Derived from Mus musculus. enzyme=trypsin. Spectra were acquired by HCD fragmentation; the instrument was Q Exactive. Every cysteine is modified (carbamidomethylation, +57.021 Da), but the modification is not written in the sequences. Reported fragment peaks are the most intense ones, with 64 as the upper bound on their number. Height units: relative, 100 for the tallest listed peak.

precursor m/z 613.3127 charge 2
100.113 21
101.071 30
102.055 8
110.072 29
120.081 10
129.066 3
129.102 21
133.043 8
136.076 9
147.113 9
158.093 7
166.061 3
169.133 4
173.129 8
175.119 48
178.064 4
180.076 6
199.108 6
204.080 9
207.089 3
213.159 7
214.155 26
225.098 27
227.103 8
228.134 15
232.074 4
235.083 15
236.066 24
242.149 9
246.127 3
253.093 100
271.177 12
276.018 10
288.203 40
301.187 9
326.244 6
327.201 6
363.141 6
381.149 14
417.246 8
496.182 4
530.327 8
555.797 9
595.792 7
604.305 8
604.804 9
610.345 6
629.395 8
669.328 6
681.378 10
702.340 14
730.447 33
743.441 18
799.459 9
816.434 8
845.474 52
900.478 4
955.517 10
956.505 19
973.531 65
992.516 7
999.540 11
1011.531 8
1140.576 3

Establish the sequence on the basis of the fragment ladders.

Precursor m/z = 613.3127, charge = 2+, neutral mass = 1224.611 Da.

y series (read from the C-terminus; start 19.018, water plus a proton):
y1 175.119: +156.101 = R
y2 288.203: +113.084 = L/I
y3 417.246: +129.043 = E
y4 530.327: +113.081 = L/I
y5 629.395: +99.068 = V
y6 730.447: +101.052 = T
y7 845.474: +115.027 = D
y8 973.531: +128.057 = Q
How far from the last y ion to MH+? 252.09 = possibly D + H

Reading from the N-terminal end, the b series starts at a proton (1.007):
b2 253.093: +252.086 = possibly D + H
b3 381.149: +128.056 = Q
b4 496.182: +115.033 = D

What the steps support is <gap 252.086>QDTVLELR; they leave the rest open. Any L could be I.

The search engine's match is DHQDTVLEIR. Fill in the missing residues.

252.086 Da is DH, whose residues add up to 252.086.
Calculated mass 1224.610 Da; observed 1224.611 Da.

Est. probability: 99%
What each peak is: 253.093 -> b2; 973.531 -> y8; 845.474 -> y7; 175.119 -> y1; 288.203 -> y2; 730.447 -> y6; 101.071 -> Imm-Q; 110.072 -> Imm-H; 225.098 -> a2; 956.505 -> y8-NH3; 235.083 -> b2-H2O; 381.149 -> b3; 271.177 -> y2-NH3; 955.517 -> y8-H2O; 555.797 -> y9++; 604.804 -> prec-NH3++; 102.055 -> Imm-E; 417.246 -> y3; 530.327 -> y4; 629.395 -> y5; 604.305 -> prec-H2O++; 213.159 -> internal VL; 158.093 -> y1-NH3; 363.141 -> b3-H2O; 496.182 -> b4